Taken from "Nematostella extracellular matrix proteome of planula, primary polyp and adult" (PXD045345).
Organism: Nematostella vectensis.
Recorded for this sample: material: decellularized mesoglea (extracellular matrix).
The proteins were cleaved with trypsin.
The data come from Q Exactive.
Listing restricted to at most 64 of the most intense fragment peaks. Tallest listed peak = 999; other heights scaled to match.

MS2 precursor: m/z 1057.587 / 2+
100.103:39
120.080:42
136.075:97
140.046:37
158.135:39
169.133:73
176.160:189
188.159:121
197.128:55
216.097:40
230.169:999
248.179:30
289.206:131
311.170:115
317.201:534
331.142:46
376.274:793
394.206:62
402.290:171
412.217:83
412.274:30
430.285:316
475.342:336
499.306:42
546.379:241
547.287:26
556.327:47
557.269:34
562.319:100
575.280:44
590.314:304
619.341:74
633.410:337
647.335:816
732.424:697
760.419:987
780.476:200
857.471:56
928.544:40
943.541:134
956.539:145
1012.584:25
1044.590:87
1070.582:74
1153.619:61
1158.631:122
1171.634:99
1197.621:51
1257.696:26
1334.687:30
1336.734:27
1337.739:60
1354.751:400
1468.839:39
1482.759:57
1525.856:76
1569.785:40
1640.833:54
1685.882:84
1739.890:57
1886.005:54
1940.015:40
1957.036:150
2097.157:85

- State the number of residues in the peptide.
  The peptide has 15 residues.

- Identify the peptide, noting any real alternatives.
  (tmt)-SIC(cam)GLPVNTYFSAVK(tmt)
Est. probability: 99%

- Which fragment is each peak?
  120.080 -> immonium F | 136.075 -> immonium Y | 169.133 -> int(PV-CO) | 197.128 -> int(PV) | 216.097 -> int(NT) | 230.169 -> tag ion | 289.206 -> a1 | 311.170 -> int(PVN) | 317.201 -> b1 | 331.142 -> int(IC(cam)G) | 376.274 -> y1 | 402.290 -> a2 | 412.217 -> int(PVNT) | 412.274 -> b2-H2O | 430.285 -> b2 | 475.342 -> y2 | 546.379 -> y3 | 562.319 -> a3 | 575.280 -> int(PVNTY) | 590.314 -> b3 | 619.341 -> a4 | 633.410 -> y4 | 647.335 -> b4 | 732.424 -> a5 | 760.419 -> b5 | 780.476 -> y5 | 857.471 -> b6 | 928.544 -> a7 | 943.541 -> y6 | 956.539 -> b7 | 1044.590 -> y7 | 1070.582 -> b8 | 1153.619 -> b9-H2O | 1158.631 -> y8 | 1171.634 -> b9 | 1257.696 -> y9 | 1334.687 -> b10 | 1336.734 -> y10-H2O | 1354.751 -> y10

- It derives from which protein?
  Probable glycerol kinase (NEMVEDRAFT_v1g213886, A7SKX9), residues 138 to 152 (shared; other genes: 1).

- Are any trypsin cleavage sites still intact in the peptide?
  No missed sites.

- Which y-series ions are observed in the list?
  y1, y2, y3, y4, y5, y6, y7, y8, y9 and y10.